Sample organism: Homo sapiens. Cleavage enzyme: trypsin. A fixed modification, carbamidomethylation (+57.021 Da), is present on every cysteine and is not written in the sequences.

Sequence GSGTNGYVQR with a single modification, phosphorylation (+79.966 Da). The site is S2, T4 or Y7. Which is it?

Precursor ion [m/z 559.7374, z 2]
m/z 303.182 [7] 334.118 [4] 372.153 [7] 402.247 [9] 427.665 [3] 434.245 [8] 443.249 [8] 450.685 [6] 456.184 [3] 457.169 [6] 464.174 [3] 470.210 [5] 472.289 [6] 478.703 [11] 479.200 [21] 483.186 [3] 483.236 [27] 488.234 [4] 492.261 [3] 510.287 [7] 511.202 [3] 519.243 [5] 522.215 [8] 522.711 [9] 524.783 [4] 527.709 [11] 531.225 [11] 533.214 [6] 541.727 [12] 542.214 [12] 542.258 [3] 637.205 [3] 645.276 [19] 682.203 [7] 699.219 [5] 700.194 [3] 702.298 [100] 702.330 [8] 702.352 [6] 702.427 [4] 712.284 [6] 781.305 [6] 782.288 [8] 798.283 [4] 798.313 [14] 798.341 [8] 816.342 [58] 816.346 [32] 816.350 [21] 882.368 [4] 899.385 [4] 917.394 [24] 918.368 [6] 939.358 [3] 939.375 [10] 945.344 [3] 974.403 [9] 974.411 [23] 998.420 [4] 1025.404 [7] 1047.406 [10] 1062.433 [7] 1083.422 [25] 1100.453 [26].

The site is Y7: GSGTNGY[Phospho]VQR. Localization to Y7 is in line with y4 at 645.276, y5 at 702.298 and y6 at 816.342; localization to T4 is not. Ion evidence (y5 at 702.298, y6 at 816.342 and y7 at 917.394) fits Y7, not S2.

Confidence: 99%
Fragment assignments: y2 303.182; y3 402.247; y7-NH3++ 450.685; b6-H2O 456.184; b6-NH3 457.169; y8-H2O++ 478.703; y8-NH3++ 479.200; y9-H2O++ 522.215; y9-NH3++ 522.711; y9++ 531.225; y4 645.276; b7-H2O 699.219; b7-NH3 700.194; y5 702.298; b8-H2O 798.283; y6 816.342; y7-H2O 899.385; y7 917.394; y8 974.411